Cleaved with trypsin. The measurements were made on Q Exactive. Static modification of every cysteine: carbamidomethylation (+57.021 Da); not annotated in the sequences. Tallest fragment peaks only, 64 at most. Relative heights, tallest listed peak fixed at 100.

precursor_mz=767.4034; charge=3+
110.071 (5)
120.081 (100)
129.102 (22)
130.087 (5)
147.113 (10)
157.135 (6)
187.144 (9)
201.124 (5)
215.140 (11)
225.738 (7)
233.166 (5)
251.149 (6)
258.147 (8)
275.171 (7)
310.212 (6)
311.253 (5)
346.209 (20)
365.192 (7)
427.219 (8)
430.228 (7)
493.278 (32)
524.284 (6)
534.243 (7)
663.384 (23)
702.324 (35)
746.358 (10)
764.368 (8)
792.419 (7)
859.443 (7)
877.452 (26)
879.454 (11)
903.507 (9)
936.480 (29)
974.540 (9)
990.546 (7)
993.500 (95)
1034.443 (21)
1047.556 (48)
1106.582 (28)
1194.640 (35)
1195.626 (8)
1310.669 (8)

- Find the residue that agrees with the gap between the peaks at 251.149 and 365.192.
  Observed 114.043, residue mass 114.043, matched to asparagine (N).

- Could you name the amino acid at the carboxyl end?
  Residue: lysine (K).

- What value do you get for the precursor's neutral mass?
  M = (m/z − 1.00728) × 3 = 2299.188 Da.

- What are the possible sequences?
  #1 IHNPNSTLLGFLGGSEGLFAQK | confident, 99%

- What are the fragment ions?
  110.07 H immonium, 120.08 F immonium, 129.10 y1-H2O, 130.09 y1-NH3, 147.11 y1, 187.14 TL-CO internal, 215.14 TL internal, 251.15 b2, 258.15 y2-NH3, 275.17 y2, 346.21 y3, 365.19 b3, 430.23 b8-H2O²⁺, 493.28 y4, 524.28 b10²⁺, 663.38 y6, 746.36 b7-H2O, 764.37 b7, 792.42 y7, 859.44 b8-H2O, 877.45 b8, 879.45 y8, 936.48 y9, 990.55 b9, 993.50 y10, 1047.56 b10, 1106.58 y11, 1194.64 b11, 1310.67 y13

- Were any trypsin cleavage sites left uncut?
  None present.

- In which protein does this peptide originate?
  Pyrophosphate--fructose 6-phosphate 1-phosphotransferase subunit alpha (LOC101246811, A0A3Q7JDF2), residues 114 to 135.

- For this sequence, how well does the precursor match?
  The error is -3.3 ppm, given a calculated m/z of 767.4060.

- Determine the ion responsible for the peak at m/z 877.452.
  The peak at m/z 877.452 comes from b8, that is, the first 8 residues (IHNPNSTL), charge 1+.